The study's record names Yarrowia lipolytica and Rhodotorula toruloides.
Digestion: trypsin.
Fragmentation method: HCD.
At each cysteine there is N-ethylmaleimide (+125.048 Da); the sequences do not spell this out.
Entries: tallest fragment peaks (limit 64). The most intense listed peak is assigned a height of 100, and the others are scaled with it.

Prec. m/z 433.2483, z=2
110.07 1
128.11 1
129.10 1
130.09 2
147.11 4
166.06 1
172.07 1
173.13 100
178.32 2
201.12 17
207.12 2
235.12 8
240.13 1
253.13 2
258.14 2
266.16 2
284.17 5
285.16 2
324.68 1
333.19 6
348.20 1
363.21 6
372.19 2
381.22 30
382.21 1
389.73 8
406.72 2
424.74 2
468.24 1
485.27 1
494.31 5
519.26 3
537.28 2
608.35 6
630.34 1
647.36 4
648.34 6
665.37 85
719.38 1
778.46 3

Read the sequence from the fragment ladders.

Precursor m/z = 433.2483, charge = 2+, neutral mass = 864.482 Da.

The y-ion series, read from the C-terminus, with a start of 19.018 (water plus a proton):
y1 147.11: +128.09 = K
y2 284.17: +137.06 = H
y3 381.22: +97.05 = P
y4 494.31: +113.09 = L/I
y5 608.35: +114.04 = N
y6 665.37: +57.02 = G
y7 778.46: +113.09 = L/I
The gap from the last y ion to the whole peptide (MH+) is 87.03, which corresponds to S

b ladder as read from the N-terminus, with a proton (1.007) as the base:
b2 201.12: +200.11 = a mass that would fit L/I + S, or T + V
b3 258.14: +57.02 = G
b4 372.19: +114.05 = N
b5 485.27: +113.08 = L/I
b7 719.38: +234.11 = a mass that would fit A + Y, or F + S, or H + P
Delta (MH+ - H2O - last b): 128.10 = K

Peptide matched to the spectrum: SLGNLPHK, computed mass 864.482 Da. These steps cannot tell L from I.

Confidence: high
Peak identities:
a2	173.13
y6	665.37
y3	381.22
b2	201.12
internal-PH	235.12
y7 2+	389.73
y6-NH3	648.34
y6 2+	333.19
y5	608.35
y3-H2O	363.21
y4	494.31
y2	284.17
y1	147.11
y7	778.46
internal-LGN	285.16
y2-H2O	266.16
b3	258.14
internal-PH-CO	207.12
p-NH3 2+	424.74
y1-NH3	130.09
b4	372.19
internal-GN	172.07
b5-NH3	468.24
b5	485.27
internal-LPH	348.20
y6-NH3 2+	324.68
H immonium	110.07
b7	719.38
y1-H2O	129.10
b3-H2O	240.13